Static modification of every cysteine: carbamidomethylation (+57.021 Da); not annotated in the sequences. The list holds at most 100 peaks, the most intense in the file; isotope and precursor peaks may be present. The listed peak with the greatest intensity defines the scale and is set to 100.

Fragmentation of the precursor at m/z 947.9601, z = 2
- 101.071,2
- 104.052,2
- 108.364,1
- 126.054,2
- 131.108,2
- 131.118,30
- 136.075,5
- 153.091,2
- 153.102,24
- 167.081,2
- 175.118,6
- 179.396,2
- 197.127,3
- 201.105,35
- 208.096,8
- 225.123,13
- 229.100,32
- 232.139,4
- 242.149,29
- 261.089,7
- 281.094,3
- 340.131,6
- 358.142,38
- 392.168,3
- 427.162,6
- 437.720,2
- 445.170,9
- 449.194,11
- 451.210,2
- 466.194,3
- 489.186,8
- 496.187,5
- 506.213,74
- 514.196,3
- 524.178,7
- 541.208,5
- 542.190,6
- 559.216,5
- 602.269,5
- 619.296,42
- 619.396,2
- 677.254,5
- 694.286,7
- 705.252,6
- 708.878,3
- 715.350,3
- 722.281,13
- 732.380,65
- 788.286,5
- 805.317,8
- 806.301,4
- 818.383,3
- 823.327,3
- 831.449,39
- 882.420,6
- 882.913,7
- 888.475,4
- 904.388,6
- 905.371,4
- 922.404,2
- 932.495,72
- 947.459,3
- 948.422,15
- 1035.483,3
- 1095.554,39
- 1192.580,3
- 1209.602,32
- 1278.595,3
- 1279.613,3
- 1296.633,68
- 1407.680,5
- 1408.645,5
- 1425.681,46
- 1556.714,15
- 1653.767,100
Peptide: LQPMESNYTVLIGGCGR
Match probability: 0.99
Other candidates: n/a
Modifications: only the fixed ones | Elemental formula: C80H131N23O26S2 | Calculated mass: 1893.9077 Da | Precursor error: -1.1 ppm | Share of listed intensity explained: 80% | Order not shown by the fragments: L1-Q2
Matched peaks:
175.12 y1
232.14 y2
392.17 y3
449.19 y4
506.21 y5
619.30 y6
732.38 y7
831.45 y8
932.50 y9
1095.55 y10
1209.60 y11
1296.63 y12
1425.68 y13
1556.71 y14
1653.77 y15
242.15 b2
489.19 y5-NH3
602.27 y6-NH3
715.35 y7-NH3
1192.58 y11-NH3
1408.65 y13-NH3
818.38 y15-H2O^2+
882.42 y16-H2O^2+
225.12 b2-NH3
201.11 internal PM-CO
229.10 internal PM
261.09 internal ME
340.13 internal PME-H2O
358.14 internal PME
445.17 internal PMES
466.19 internal SNYT
559.22 internal PMESN
722.28 internal PMESNY
101.07 immonium Q
104.05 immonium M
136.08 immonium Y

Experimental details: Proteolysis was carried out with trypsin. MS instrument: Orbitrap Fusion Lumos.